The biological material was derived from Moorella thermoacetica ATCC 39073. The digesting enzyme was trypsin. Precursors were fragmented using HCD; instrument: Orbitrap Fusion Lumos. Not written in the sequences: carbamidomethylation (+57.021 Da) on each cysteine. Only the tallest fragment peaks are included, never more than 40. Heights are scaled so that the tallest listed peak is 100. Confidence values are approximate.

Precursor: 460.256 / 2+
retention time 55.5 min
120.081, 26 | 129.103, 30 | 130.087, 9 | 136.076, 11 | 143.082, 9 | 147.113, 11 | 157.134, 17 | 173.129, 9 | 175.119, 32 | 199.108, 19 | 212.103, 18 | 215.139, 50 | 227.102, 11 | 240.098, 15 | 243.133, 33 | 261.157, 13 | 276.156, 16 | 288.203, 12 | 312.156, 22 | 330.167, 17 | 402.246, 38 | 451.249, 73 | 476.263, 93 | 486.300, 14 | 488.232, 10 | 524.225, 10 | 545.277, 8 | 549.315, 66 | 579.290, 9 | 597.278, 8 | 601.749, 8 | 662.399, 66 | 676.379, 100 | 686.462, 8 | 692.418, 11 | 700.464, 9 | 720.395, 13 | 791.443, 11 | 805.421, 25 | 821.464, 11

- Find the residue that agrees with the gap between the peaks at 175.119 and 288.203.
  They sit 113.084 apart, and that matches leucine or isoleucine (L/I) (residue mass 113.084).

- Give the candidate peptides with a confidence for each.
  * QELFNLR, near certain

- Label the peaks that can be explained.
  {"y1 +R": 175.119, "y2 +L": 288.203, "y3 +N": 402.246, "y4 +F": 549.315, "y5 +L": 662.399, "y6 +E": 791.443, "b2-H2O": 240.098, "precursor-H2O++": 451.249, "Imm-F": 120.081}

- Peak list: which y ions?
  y1, y2, y3, y4, y5 and y6.

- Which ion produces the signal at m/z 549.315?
  Ion y4 is the peak at m/z 549.315: the last 4 residues (FNLR), charge 1+.

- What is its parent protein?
  Large ribosomal subunit protein uL29 (rpmC, Q2RFQ5), residues 23 to 29.